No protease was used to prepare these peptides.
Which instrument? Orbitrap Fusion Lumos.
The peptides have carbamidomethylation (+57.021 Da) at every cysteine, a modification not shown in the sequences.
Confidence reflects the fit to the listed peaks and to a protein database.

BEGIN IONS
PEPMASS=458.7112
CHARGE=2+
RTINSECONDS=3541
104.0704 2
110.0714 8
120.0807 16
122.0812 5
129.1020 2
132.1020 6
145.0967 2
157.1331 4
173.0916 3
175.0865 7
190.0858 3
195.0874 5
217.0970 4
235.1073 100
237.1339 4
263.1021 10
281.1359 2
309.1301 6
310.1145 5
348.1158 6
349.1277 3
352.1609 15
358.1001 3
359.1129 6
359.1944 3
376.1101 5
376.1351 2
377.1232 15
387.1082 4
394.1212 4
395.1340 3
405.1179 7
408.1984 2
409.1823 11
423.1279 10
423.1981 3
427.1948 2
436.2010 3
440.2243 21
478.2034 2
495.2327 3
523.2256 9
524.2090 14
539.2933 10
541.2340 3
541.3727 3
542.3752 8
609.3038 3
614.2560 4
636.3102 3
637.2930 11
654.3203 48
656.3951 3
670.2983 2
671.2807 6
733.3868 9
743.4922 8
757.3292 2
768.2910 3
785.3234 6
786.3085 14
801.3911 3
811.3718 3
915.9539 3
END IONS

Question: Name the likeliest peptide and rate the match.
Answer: {"DFDVHGNL": "99%"}

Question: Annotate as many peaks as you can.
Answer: 235.11 (a2); 654.32 (y6); 440.22 (y4); 120.08 (imm F); 352.16 (DVH internal); 409.18 (DVHG internal); 637.29 (y6-NH3); 263.10 (b2); 539.29 (y5); 110.07 (imm H); 309.13 (HGN internal); 132.10 (y1); 671.28 (b6); 785.32 (b7); 195.09 (HG internal); 237.13 (VH internal); 614.26 (b5); 801.39 (y7); 636.31 (y6-H2O); 768.29 (b7-NH3); 423.20 (y4-NH3); 408.20 (VHGN internal); 757.33 (a7)

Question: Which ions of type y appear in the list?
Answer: y1, y4, y5, y6 and y7.